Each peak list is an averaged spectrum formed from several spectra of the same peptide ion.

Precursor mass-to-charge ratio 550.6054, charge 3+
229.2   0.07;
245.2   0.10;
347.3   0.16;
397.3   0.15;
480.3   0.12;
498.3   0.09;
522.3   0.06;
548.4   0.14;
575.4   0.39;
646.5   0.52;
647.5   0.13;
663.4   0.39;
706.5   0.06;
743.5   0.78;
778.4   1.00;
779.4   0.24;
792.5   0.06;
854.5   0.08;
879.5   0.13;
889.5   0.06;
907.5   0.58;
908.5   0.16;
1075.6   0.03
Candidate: DDRYLDEPALDTVK
Estimated confidence: 90%
Close rivals: -
Formula: C71H112N18O27
Calculated monoisotopic mass: 1648.7944 Da
Matched intensity: 87%
Residues the ladder does not order: D1-L5, L10-D11, T12-K14
Peak identities:
y2-NH3+ 229.2
y3+ 347.3
a4+ 522.3
y5+ 575.4
y6+ 646.5
y6+ isotope 647.5
b5+ 663.4
y7+ 743.5
b6+ 778.4
b6+ isotope 779.4
y8-H2O+ 854.5
a7+ 879.5
b7-H2O+ 889.5
b7+ 907.5
b7+ isotope 908.5
b9+ 1075.6

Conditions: The specimen is from Zea mays. Fragmentation method: HCD. Fragment masses are of low resolution, good to about 0.5 m/z.